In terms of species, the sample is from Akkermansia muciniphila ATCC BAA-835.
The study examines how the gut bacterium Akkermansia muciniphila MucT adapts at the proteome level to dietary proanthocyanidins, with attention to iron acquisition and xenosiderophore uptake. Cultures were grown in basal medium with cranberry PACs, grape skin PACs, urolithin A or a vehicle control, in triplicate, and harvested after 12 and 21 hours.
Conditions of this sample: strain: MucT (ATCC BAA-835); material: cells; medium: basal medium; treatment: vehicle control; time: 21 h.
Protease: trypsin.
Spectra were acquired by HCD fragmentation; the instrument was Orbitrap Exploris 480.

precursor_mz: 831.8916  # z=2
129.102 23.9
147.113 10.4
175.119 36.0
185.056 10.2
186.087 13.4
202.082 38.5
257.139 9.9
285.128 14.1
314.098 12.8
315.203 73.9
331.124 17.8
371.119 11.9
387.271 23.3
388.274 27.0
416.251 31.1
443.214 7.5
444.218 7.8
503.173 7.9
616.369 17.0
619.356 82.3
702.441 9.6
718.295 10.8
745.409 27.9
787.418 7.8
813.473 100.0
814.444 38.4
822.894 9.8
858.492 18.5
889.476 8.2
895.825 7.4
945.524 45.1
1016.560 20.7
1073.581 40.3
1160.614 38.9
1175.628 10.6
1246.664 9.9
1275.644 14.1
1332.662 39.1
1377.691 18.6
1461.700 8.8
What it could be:
* SNEGDSGASIESLTPAK, probability 0.99
PTMs: none
Monoisotopic mass: 1661.7744 Da
Precursor mass error: -3.5 ppm
Intensity explained: 54%
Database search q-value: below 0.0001
Source protein: Undecaprenyl-diphosphatase (uppP, B2UN93)
Residues: 139-155
Protein's organism: Akkermansia muciniphila
Measured neutral mass: 1661.769 Da
Order taken from the database: S1-N2, S12-L13, P15-A16
Annotated peaks: y1-H2O 129.102, y1 147.113, b2-NH3 185.056, b2 202.082, b3-NH3 314.098, y3 315.203, b3 331.124, b4-NH3 371.119, y4 416.251, b5 503.173, y6 616.369, y7 745.409, prec-H2O++ 822.894, y8 858.492, y9 945.524, y10 1016.560, y11 1073.581, y12 1160.614, y13 1275.644, y14 1332.662, y15 1461.700